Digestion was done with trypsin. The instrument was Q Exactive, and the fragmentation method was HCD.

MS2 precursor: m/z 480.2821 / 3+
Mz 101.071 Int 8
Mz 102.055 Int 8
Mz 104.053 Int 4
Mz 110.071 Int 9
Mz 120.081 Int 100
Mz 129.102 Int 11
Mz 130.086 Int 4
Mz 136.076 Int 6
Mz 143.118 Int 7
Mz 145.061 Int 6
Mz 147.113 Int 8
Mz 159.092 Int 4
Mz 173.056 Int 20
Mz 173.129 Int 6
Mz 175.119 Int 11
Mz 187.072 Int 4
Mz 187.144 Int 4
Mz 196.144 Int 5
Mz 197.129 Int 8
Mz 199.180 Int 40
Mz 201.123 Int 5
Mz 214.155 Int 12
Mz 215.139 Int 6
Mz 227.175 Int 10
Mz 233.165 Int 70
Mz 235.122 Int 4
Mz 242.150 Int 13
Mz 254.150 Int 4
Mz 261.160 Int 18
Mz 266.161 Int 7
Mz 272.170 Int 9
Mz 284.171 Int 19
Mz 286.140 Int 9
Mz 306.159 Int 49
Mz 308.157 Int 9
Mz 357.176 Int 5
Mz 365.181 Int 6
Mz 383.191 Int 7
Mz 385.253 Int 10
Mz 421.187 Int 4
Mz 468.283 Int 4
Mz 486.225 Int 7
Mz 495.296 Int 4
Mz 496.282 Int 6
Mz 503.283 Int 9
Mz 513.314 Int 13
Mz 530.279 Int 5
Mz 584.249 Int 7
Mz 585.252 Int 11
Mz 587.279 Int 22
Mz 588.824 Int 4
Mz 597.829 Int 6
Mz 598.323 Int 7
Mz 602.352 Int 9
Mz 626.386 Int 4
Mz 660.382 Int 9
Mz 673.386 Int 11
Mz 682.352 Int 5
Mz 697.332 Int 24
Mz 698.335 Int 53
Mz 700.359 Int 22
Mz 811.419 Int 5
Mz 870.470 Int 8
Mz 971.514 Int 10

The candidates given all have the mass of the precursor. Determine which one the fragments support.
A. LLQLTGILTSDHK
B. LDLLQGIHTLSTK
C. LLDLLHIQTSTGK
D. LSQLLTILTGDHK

Candidate A, LLQLTGILTSDHK. Matched fragment ions of the b and y series: 9 for A, 2 for B, 2 for C and 3 for D.

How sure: near certain
Fragment matches: imm Q 101.071, imm H 110.071, y1-H2O 129.102, y1-NH3 130.086, y1 147.113, a2 199.180, b2 227.175, y2-H2O 266.161, y2 284.171, y4 486.225, y5 587.279, y11-H2O²⁺ 597.829, y11-NH3²⁺ 598.323, b6 626.386, y6-H2O 682.352, y6 700.359, y8 870.470, y9 971.514